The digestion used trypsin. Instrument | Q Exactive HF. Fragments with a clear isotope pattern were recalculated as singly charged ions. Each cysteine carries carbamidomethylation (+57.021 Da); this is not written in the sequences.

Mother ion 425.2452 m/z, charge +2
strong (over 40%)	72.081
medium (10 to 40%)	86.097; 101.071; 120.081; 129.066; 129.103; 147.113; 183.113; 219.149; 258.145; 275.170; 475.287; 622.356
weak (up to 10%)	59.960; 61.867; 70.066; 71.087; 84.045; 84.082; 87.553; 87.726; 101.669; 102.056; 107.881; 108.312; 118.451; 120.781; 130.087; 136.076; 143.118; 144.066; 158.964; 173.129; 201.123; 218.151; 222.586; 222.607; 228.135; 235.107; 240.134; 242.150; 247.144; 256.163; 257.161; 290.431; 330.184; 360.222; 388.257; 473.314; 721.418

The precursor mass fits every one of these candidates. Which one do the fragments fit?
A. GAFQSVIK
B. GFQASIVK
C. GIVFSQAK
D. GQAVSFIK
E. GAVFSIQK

Best fit: E
The number of matched b and y ions is 3 for A, 1 for B, 2 for C, 1 for D and 8 for E.

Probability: 99%
Annotation: 72.081 = immonium V, 86.097 = immonium L/I, 101.071 = a2, 622.356 = y5, 475.287 = y4, 120.081 = immonium F, 258.145 = y2-NH3, 275.170 = y2, 129.066 = b2, 129.103 = y1-H2O, 219.149 = int(VF-CO), 183.113 = int(SI-H2O), 147.113 = y1, 257.161 = y2-H2O, 228.135 = b3, 84.082 = immonium K-NH3, 173.129 = int(SI-CO), 247.144 = int(VF), 242.150 = int(IQ), 130.087 = y1-NH3, 388.257 = y3, 235.107 = int(FS), 201.123 = int(SI), 721.418 = y6, 84.045 = immonium Q-NH3